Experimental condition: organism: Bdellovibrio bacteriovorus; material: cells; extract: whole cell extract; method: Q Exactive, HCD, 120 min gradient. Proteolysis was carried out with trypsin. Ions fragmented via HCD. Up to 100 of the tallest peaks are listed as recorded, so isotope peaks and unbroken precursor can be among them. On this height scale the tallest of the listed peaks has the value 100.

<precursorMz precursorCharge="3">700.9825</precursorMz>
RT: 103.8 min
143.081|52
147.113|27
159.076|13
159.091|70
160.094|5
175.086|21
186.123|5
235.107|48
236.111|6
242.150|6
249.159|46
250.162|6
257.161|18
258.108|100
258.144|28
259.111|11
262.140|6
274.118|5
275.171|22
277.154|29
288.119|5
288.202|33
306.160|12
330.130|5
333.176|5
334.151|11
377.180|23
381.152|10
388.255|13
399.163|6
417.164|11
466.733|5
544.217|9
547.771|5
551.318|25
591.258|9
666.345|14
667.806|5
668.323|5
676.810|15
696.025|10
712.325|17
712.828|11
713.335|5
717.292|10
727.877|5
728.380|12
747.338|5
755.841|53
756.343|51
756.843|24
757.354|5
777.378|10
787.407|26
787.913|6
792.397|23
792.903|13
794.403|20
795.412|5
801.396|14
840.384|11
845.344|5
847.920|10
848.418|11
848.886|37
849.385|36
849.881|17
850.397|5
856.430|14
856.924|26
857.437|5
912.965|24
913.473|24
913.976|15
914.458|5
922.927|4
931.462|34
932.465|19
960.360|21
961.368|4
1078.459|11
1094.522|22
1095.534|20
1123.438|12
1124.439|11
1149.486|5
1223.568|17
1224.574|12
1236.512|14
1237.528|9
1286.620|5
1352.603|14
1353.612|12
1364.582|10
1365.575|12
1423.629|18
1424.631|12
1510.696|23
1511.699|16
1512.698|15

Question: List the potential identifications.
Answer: AADFWSAEEYHQDYLQK
Estimated probability: 99%
Other possibilities: -

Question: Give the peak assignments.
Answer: 147.113: y1+; 275.171: y2+; 388.255: y3+; 551.318: y4+; 666.345: y5+; 794.403: y6+; 931.462: y7+; 1094.522: y8+; 547.771: y8++; 1223.568: y9+; 1352.603: y10+; 676.810: y10++; 1423.629: y11+; 712.325: y11++; 1510.696: y12+; 755.841: y12++; 848.886: y13++; 143.081: b2+; 258.108: b3+; 591.258: b5+; 257.161: y2-H2O+; 258.144: y2-NH3+; 777.378: y6-NH3+; 667.806: y10-H2O++; 747.338: y12-NH3++; 159.076: internal SA; 242.150: internal LQ; 249.159: internal YL-CO; 274.118: internal WS; 277.154: internal YL; 288.119: internal SAE; 330.130: internal AEE; 381.152: internal HQD; 417.164: internal SAEE; 544.217: internal YHQD; 159.091: imm W; 160.094: imm W isotope; 250.162: internal YL-CO isotope; 259.111: b3+ isotope; 712.828: y11++ isotope; 713.335: y11++ 2nd isotope; 756.343: y12++ isotope; 756.843: y12++ 2nd isotope; 795.412: y6+ isotope; 849.385: y13++ isotope; 849.881: y13++ 2nd isotope; 932.465: y7+ isotope; 1095.534: y8+ isotope; 1224.574: y9+ isotope; 1353.612: y10+ isotope; 1424.631: y11+ isotope; 1511.699: y12+ isotope; 1512.698: y12+ 2nd isotope

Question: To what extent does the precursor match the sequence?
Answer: Since the calculated m/z is 700.9814, the error works out to +1.5 ppm.

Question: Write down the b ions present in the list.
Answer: b2, b3 and b5.

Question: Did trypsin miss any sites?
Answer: No, none.

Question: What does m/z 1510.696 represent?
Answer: m/z 1510.696 corresponds to y12+, i.e. the last 12 residues (SAEEYHQDYLQK), charge 1+.